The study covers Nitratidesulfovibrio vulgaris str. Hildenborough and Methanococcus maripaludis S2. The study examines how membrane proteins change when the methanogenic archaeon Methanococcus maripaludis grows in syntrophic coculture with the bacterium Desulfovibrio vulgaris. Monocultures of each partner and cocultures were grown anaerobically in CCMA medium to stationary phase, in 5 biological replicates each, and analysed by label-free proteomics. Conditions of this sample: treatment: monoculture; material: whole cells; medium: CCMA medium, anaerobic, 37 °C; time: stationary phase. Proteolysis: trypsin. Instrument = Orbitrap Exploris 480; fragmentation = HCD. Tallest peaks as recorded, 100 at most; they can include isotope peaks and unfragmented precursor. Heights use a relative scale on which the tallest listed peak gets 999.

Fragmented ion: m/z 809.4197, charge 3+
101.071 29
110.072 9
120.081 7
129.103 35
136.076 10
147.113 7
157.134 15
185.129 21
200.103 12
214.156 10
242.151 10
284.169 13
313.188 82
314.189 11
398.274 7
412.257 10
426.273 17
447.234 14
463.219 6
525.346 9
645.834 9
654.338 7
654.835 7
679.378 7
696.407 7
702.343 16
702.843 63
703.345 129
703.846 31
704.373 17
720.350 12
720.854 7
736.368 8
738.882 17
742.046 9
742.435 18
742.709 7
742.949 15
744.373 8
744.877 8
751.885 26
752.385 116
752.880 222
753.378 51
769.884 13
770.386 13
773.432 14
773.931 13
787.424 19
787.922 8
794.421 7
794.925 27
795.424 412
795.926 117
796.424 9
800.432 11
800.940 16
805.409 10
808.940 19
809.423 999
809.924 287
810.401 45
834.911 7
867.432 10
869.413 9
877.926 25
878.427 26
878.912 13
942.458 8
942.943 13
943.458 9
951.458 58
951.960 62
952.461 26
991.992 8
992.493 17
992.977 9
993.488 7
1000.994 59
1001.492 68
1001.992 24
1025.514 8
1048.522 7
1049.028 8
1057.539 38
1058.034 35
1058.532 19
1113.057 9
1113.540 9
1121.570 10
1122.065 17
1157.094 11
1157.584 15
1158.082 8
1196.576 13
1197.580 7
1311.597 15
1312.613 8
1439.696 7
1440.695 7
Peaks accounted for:
* 147.11 = y1 +K
* 284.17 = y2 +H
* 447.23 = y3 +Y
* 704.37 = y6 +SGI
* 867.43 = y7 +Y
* 1025.51 = y9 +GT
* 1196.58 = y11 +GN
* 1311.60 = y12 +D
* 1439.70 = y13 +K
* 720.35 = y13^2
* 769.88 = y14^2 +V
* 877.93 = y16^2 +SE
* 951.46 = y17^2 +F
* 1000.99 = y18^2 +V
* 1057.54 = y19^2 +I
* 1121.57 = y20^2 +Q
* 1157.09 = y21^2 +A
* 185.13 = b2 +IA
* 313.19 = b3 +Q
* 426.27 = b4 +I
* 525.35 = b5 +V
* 129.10 = y1-H2O
* 869.41 = y16-NH3^2
* 942.46 = y17-H2O^2
* 942.94 = y17-NH3^2
* 991.99 = y18-H2O^2
* 992.49 = y18-NH3^2
* 1048.52 = y19-H2O^2
* 1113.06 = y20-NH3^2
* 157.13 = a2
* 398.27 = a4
* 809.42 = p^3
* 412.26 = int AQIV
* 463.22 = int VFSE
* 101.07 = imm. Q
* 110.07 = imm. H
* 120.08 = imm. F
* 136.08 = imm. Y
* 314.19 = b3 iso1
* 720.85 = y13^2 iso1
* 770.39 = y14^2 iso1
* 878.43 = y16^2 iso1
* 951.96 = y17^2 iso1
* 952.46 = y17^2 iso2
* 1001.49 = y18^2 iso1
* 1001.99 = y18^2 iso2
* 1049.03 = y19-H2O^2 iso1
* 1058.03 = y19^2 iso1
* 1058.53 = y19^2 iso2
* 1122.07 = y20^2 iso1
* 1197.58 = y11 iso1
* 1440.70 = y13 iso1
Best candidate: IAQIVFSEVKDGNGTYSGIYHK
Match confidence: secure, 99%
Runners-up: n/a
Modified residues: none
Elemental formula: C110H168N28O34
Calculated monoisotopic mass: 2425.2278 Da
Precursor mass error: +3.9 ppm
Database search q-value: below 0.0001
Protein: dUTP diphosphatase (dut, Q6LYB6)
Location: 134-155
Taxon: Methanococcus maripaludis
Measured neutral mass: 2425.237 Da